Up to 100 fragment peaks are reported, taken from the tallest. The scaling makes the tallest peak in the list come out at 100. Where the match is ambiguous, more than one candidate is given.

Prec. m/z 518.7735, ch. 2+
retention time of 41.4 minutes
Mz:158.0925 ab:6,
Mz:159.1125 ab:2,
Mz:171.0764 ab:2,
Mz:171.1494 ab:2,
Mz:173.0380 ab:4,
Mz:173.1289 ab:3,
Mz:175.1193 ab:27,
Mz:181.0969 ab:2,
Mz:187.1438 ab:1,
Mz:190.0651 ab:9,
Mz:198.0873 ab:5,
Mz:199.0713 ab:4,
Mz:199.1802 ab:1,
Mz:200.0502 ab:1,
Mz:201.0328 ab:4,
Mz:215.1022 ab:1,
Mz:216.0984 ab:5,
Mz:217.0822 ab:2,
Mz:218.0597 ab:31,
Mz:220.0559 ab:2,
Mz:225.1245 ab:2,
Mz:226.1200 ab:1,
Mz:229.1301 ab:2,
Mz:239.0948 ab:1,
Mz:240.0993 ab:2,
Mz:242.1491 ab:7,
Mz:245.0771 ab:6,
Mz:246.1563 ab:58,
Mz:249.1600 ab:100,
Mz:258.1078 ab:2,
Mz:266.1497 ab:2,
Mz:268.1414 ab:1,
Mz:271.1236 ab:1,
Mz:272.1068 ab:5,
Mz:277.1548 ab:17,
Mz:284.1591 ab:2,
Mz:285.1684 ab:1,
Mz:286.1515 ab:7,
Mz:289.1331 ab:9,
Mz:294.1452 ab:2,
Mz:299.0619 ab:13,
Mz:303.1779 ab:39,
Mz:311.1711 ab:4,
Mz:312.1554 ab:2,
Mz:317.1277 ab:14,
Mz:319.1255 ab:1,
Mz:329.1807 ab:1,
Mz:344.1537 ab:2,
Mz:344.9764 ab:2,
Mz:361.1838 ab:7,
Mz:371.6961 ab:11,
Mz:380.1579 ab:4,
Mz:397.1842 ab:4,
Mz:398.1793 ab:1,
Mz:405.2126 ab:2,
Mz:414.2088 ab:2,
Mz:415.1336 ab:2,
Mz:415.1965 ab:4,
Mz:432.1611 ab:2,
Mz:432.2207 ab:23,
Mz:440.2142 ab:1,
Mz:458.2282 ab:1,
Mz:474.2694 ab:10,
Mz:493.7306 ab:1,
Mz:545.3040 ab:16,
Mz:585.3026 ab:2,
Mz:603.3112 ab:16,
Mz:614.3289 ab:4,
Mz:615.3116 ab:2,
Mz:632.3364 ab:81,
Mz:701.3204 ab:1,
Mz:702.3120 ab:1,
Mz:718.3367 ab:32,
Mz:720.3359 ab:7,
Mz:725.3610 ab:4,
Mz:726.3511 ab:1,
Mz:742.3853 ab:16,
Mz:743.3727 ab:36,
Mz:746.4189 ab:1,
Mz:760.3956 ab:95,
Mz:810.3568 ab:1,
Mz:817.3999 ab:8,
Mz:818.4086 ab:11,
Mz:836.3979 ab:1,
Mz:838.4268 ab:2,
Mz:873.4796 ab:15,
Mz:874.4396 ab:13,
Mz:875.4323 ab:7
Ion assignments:
  158.0925 y1-NH3
  175.1193 y1
  198.0873 int QS-H2O
  216.0984 int QS
  240.0993 int EQ-H2O
  242.1491 int LQ
  249.1600 a2
  258.1078 int EQ
  277.1548 b2
  285.1684 y2-H2O
  286.1515 y2-NH3
  303.1779 y2
  311.1711 int LQS-H2O
  329.1807 int LQS
  371.6961 y6-H2O++
  405.2126 b3
  414.2088 y3-H2O
  415.1965 y3-NH3
  432.2207 y3
  458.2282 int QSIE
  545.3040 y4
  614.3289 y5-H2O
  615.3116 y5-NH3
  632.3364 y5
  742.3853 y6-H2O
  743.3727 y6-NH3
  760.3956 y6
  873.4796 y7
Peptide matches:
  YLQSIEQR (very high)
Intensity explained: 61%
Bonds covered: 7 of 7
Protein match: Uncharacterized protein (THAPSDRAFT_8838, B8LC69)
Neutral mass: 1035.532 Da
Likely co-fragmented peptide: C[Carbamidomethyl]GVDELDAR (2+, m/z 517.73): b2 218.0597, y2 246.1563, b3 317.1277, y3 361.1838, y4 474.2694, y5 603.3112, y6 718.3367, y7 817.3999

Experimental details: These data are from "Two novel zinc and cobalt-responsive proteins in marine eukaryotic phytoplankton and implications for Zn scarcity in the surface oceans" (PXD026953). Sample conditions: organism: Thalassiosira pseudonana; strain: CCMP1335; material: whole cells; treatment: cobalt added (no zinc); time: log phase; medium: EDTA-buffered trace metal seawater medium. The digestion used trypsin. Instrument = Q Exactive.